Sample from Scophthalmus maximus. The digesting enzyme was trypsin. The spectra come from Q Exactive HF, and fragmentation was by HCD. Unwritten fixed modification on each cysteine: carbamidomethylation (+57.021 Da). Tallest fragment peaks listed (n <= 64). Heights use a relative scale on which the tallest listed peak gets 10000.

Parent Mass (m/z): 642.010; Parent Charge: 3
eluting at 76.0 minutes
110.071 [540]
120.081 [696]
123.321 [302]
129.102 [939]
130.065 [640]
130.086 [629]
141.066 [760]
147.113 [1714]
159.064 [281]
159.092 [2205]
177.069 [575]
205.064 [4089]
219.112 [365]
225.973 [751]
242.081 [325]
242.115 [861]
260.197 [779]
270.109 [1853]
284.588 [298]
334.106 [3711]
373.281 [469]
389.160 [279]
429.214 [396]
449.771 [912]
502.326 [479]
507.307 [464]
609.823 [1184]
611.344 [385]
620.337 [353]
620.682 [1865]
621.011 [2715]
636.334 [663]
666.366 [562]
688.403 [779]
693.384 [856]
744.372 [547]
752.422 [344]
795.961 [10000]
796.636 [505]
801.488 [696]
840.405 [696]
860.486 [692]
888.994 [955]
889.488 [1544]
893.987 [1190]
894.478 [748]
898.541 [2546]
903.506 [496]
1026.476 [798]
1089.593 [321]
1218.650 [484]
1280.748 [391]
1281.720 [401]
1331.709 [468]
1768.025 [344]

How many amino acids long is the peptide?
The peptide has 16 residues.

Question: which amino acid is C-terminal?
K (lysine).

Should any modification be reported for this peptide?
Yes: oxidation on M1.

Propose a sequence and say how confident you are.
M(+15.99)GEPGRPVWPLWELLK
Confidence in the match: 0.99

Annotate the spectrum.
147.113 = y1, 260.197 = y2, 373.281 = y3, 502.326 = y4, 688.403 = y5, 801.488 = y6, 898.541 = y7, 449.771 = y7++, 1280.748 = y10, 795.961 = y13++, 860.486 = y14++, 888.994 = y15++, 205.064 = b2, 334.106 = b3, 840.405 = b8, 1026.476 = b9, 129.102 = y1-H2O, 130.086 = y1-NH3, 141.066 = b2-CH4SO, 270.109 = b3-CH4SO, 177.069 = a2, 620.682 = precursor-CH4SO+++, 636.334 = precursor-NH3+++, 429.214 = internal LWE, 507.307 = internal PGRPV, 693.384 = internal PGRPVW, 159.092 = imm W, 621.011 = precursor-CH4SO+++ isotope, 889.488 = y15++ isotope

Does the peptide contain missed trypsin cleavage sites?
It has none.

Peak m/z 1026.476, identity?
Identity of m/z 1026.476: b9 - the first 9 residues (MGEPGRPVW), charge 1+.

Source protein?
Fatty acid amide hydrolase 2b (faah2b, A0A8D3A3L4), residues 382 to 397 (not unique: other genes encoding it, 2).